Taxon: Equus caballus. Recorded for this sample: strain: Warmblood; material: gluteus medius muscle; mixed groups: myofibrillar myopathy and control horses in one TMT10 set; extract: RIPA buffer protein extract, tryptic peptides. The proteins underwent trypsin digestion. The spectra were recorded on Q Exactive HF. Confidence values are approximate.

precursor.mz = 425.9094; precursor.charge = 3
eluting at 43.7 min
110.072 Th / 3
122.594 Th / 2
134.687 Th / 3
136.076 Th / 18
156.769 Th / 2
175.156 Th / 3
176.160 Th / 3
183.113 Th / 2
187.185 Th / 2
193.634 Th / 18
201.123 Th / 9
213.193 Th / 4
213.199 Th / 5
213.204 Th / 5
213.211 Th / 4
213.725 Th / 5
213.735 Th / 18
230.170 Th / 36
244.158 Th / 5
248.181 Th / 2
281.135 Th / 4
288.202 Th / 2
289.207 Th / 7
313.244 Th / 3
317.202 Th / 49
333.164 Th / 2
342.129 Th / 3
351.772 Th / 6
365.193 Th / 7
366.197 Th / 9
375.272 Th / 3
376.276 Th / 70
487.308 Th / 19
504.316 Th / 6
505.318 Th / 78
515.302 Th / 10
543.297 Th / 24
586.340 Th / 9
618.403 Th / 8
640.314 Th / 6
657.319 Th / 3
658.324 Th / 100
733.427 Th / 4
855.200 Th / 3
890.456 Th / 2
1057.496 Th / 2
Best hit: (tmt)-SPEDIEK(tmt) (50%) / (tmt)-SPEDLEK(tmt) (50%)
Neutral mass: 1274.706 Da
Peak identities for the leading candidate: tag ion 230.17 | y2-H2O 2+ 244.16 | a1 289.21 | b1 317.20 | PED internal 342.13 | y1 376.28 | y2-H2O 487.31 | y2 505.32 | a3 515.30 | b3 543.30 | y3 618.40 | b4-H2O 640.31 | b4 658.32 | y4 733.43